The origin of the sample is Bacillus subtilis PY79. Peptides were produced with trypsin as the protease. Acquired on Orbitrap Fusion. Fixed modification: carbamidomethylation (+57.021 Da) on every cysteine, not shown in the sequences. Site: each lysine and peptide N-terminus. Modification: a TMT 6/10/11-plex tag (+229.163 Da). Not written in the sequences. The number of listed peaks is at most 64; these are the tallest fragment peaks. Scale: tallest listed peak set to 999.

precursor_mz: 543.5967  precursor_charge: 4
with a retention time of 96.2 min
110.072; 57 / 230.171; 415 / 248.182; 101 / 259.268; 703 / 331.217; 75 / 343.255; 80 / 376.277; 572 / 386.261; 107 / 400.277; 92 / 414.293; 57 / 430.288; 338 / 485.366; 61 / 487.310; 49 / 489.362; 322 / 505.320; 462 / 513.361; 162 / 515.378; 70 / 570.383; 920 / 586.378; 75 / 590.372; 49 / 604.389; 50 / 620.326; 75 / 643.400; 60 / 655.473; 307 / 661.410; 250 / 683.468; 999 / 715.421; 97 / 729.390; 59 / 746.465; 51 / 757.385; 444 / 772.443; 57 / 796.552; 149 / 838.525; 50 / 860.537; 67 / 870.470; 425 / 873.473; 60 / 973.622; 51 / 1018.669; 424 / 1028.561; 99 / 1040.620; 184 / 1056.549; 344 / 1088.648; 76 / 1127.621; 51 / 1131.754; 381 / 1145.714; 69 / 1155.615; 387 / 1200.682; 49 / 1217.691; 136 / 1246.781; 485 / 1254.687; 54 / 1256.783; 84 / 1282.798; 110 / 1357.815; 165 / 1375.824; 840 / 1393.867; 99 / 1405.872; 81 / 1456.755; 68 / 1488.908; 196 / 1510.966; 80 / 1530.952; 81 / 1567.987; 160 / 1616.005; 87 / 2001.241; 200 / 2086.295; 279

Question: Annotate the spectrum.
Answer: b5 at 683.47, b4 at 570.38, y8 at 1375.82, y1 at 376.28, y7 at 1246.78, y2 at 505.32, y5 at 1018.67, tag ion at 230.17, y6 at 1131.75, a5 at 655.47, y4 at 661.41, y9 at 1488.91, b8 at 1040.62, y8-H2O at 1357.82, b3 at 513.36, b11 at 1567.99, b6 at 796.55, internal EDIK at 715.42, b2 at 400.28, b10 at 1510.97, b1 at 343.26, y3-H2O at 586.38, a3 at 485.37, y4-H2O at 643.40, y3 at 604.39, y2-H2O at 487.31

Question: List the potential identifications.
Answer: LGLGLIEDIKGVEK, probability 99%

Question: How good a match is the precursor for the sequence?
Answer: Calculation gives m/z 543.5959, hence an error of +1.5 ppm.